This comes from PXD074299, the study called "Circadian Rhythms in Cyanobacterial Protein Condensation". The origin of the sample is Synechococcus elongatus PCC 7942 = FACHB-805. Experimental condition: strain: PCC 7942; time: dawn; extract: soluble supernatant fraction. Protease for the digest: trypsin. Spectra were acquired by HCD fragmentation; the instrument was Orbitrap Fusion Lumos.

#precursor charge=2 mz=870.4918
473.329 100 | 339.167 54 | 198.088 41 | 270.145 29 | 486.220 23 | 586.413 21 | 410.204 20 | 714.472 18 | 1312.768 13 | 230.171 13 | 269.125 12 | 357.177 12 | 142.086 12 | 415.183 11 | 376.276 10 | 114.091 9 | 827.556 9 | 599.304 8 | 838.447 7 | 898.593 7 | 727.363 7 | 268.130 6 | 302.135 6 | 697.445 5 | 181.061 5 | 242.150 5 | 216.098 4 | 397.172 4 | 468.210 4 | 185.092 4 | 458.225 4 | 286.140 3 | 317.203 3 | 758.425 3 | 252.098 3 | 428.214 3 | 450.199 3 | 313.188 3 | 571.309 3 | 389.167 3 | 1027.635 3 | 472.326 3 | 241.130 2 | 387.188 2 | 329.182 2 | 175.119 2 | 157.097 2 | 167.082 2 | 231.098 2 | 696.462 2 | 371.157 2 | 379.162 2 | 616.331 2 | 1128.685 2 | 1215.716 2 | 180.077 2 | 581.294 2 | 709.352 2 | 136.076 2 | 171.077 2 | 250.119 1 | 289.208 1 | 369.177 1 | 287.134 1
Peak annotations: a1 = 114.091, b1 = 142.086, PS-28 internal = 157.097, PS-18 internal = 167.082, PS internal = 185.092, QS-18 internal = 198.088, QS internal = 216.098, whole tag = 230.171, TE internal = 231.098, a2 = 242.150, PST-18 internal = 268.130, QSA-18 internal = 269.125, b2 = 270.145, PST internal = 286.140, QSA internal = 287.134, TEA internal = 302.135, AIQ internal = 313.188, a3 = 329.182, b3-18 = 339.167, b3 = 357.177, y1 = 376.276, STEA internal = 389.167, b4-18 = 410.204, PSTE internal = 415.183, b4 = 428.214, y2 = 473.329, PSTEA internal = 486.220, y3 = 586.413, PSTEAI internal = 599.304, y4-18 = 696.462, y4-17 = 697.445, y4 = 714.472, y5 = 827.556, y6 = 898.593, y7 = 1027.635, y8 = 1128.685, y9 = 1215.716, y10 = 1312.768
Candidate sequences:
* (+42.01)-VQSAPSTEAIQLPK(+229.16), near certain, 99%
Molecular formula: C74[13C]4H131N18[15N]O25 | Monoisotopic mass: 1738.9668 Da | Precursor mass error: +1.3 ppm | Matched intensity: 87% | Observed mass: 1738.969 Da